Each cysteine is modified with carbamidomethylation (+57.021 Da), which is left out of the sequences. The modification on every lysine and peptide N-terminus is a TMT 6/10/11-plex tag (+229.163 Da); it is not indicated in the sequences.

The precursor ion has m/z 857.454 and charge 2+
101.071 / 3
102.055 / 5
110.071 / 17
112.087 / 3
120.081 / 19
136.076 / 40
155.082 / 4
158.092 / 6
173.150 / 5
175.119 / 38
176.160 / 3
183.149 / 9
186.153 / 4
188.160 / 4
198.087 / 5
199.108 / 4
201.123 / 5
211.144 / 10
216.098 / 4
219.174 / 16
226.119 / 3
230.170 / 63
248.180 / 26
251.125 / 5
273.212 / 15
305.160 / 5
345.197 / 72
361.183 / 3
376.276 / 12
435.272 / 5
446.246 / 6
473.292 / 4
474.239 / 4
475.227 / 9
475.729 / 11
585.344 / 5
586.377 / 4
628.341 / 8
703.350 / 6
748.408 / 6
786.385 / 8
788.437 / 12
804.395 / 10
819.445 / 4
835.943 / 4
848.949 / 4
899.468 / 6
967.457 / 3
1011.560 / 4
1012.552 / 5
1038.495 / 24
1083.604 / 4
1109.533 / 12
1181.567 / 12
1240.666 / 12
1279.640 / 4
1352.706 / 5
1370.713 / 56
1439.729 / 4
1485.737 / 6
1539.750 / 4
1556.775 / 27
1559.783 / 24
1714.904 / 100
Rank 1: N[Deamidated]EGTATYAAAVLFR (0.99)
Modified residues: deamidation on N1; Formula: C74[13C]4H121N18[15N]O24; Matched intensity: 43%; Cleavages seen: 9 of 13; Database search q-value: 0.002; From protein: Junction plakoglobin (JUP, P14923); Taxon: Homo sapiens; Residues whose order the peaks leave open: G3-A5, A10-V11, L12-F13
Ion assignments:
m/z 345.197: b1
m/z 230.170: whole tag
m/z 136.076: imm Y
m/z 175.119: y1
m/z 1038.495: b8
m/z 120.081: imm F
m/z 1109.533: b9
m/z 1240.666: y12
m/z 804.395: b6
m/z 786.385: b6-H2O
m/z 446.246: a2
m/z 158.092: y1-NH3
m/z 703.350: b5
m/z 305.160: y2-NH3
m/z 435.272: y3
m/z 102.055: imm E
m/z 1279.640: b11
m/z 474.239: b2
m/z 1011.560: y9
m/z 848.949: p-NH3++
m/z 112.087: imm R-NH3
m/z 967.457: b7

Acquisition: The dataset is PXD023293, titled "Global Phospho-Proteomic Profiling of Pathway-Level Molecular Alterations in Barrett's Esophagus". Derived from Homo sapiens. Experimental condition: material: esophageal biopsy; multiplexed: Barrett's esophagus, paired adjacent normal and non-Barrett's control biopsies. The digest was prepared with trypsin. MS/MS acquired on Q Exactive HF-X. Charge deconvolution was applied to those fragments whose charge was readable.